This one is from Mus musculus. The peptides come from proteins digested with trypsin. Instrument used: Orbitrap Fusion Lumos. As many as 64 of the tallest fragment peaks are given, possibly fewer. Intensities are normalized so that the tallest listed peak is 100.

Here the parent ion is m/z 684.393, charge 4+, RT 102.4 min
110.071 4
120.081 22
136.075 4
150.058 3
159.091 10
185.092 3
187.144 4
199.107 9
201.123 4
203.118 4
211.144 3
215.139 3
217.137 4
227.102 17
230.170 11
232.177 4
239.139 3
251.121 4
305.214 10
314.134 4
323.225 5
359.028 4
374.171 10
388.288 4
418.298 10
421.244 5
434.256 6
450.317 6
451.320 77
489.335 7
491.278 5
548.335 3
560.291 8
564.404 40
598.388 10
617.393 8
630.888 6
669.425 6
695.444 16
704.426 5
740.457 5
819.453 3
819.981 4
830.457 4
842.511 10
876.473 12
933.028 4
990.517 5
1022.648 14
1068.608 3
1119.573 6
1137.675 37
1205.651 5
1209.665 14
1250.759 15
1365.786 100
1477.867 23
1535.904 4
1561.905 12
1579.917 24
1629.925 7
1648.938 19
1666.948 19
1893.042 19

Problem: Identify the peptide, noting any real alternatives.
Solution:
1. [+304.2071]-EGVK[+304.2071]DIDITSPEFMIK[+304.2071] (confidence 99%)

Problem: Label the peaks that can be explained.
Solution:
mz,ion
120.081,immonium F
185.092,internal-SP
187.144,internal-IT-CO
199.107,internal-PE-CO
215.139,internal-IT
227.102,internal-PE
305.214,tag ion
314.134,internal-SPE
374.171,internal-PEF
434.256,b1
451.320,y1
491.278,b2
548.335,internal-K[+304.2071]D
564.404,y2
695.444,y3
704.426,internal-GVK[+304.2071]D
842.511,y4
1022.648,b4
1068.608,y6
1137.675,b5
1250.759,b6
1365.786,b7
1561.905,b9-H2O
1579.917,b9
1648.938,b10-H2O
1666.948,b10
1893.042,b12

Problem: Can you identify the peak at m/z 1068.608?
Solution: The identity of the m/z 1068.608 peak is y6: the last 6 residues (PEFMIK), charge 1+.

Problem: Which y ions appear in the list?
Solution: y1, y2, y3, y4 and y6.

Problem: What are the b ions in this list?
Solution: b1, b2, b4, b5, b6, b7, b9, b10 and b12.